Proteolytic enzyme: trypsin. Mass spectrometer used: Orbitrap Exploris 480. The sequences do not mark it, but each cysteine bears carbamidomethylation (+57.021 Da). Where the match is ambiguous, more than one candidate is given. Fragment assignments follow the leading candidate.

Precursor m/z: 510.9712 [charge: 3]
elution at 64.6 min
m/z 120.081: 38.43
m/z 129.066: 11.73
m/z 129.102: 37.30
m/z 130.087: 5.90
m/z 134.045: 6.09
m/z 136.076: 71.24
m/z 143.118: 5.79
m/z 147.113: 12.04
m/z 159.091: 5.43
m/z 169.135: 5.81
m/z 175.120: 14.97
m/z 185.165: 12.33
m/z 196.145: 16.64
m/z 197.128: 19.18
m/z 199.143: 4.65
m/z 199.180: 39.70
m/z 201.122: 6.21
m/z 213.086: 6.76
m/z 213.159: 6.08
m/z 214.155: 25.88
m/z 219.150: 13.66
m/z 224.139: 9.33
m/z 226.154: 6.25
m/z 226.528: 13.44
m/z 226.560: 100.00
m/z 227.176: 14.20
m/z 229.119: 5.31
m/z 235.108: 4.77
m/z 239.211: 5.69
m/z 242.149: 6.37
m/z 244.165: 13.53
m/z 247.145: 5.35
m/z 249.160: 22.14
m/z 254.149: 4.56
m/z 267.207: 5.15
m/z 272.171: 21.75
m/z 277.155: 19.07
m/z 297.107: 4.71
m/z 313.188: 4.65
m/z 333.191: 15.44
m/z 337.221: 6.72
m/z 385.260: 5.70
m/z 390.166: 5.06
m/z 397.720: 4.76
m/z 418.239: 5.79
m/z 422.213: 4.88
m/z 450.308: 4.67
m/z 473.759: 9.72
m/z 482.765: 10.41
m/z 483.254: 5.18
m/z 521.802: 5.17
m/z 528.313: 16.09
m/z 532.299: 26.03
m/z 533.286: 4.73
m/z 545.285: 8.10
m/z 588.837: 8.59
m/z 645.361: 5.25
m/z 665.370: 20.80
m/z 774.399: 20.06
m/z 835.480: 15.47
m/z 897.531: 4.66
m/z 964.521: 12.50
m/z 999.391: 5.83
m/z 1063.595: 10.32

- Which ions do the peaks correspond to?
  147.113	y_1+ +K
244.165	y_2+ +P
528.313	y_5+ +GLN
665.370	y_6+ +H
333.191	y_6++
835.480	y_8+ +GI
418.239	y_8++
964.521	y_9+ +E
482.765	y_9++
1063.595	y_10+ +V
532.299	y_10++
588.837	y_11++ +I
242.149	b_2+ +QI
129.102	y_1-H2O+
130.087	y_1-NH3+
226.154	y_2-H2O+
473.759	y_9-H2O++
224.139	b_2-H2O+
337.221	b_3-H2O+
450.308	b_4-H2O+
521.802	b_10-H2O++
214.155	a_2+
422.213	int. HGLN

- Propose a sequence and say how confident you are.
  {"QIIIVEGIHGLNPK": "almost certain"}

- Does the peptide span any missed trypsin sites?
  Missed sites: 0.